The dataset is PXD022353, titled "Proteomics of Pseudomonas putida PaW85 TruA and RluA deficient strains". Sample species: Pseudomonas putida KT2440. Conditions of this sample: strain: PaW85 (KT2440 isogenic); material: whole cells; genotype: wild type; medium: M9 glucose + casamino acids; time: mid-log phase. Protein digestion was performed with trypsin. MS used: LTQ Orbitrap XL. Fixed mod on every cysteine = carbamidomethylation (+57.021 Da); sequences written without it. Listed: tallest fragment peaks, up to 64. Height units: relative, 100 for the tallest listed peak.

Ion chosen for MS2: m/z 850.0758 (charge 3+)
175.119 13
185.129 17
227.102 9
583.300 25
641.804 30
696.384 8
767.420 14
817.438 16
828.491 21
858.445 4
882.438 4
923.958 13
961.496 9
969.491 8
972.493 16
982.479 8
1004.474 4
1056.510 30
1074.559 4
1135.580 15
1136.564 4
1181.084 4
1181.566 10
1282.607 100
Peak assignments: y12+ (1282.607); y10+ (1056.510); y12++ (641.804); y5+ (583.300); AL internal (185.129); b9+ (972.493); b10+ (1135.580); y7+ (767.420); y1+ (175.119); PE internal (227.102); y9+ (969.491); y6+ (696.384); y8+ (882.438)
Proposed peptide: LTLNDSSLQYMPESSDALGFGFR, probability 90%
Modified residues: none; Elemental formula: C112H170N28O38S; Precursor error: +4.1 ppm; Explained intensity: 75%; Residues whose order the peaks leave open: L1-Q9, P12-E13, G19-F22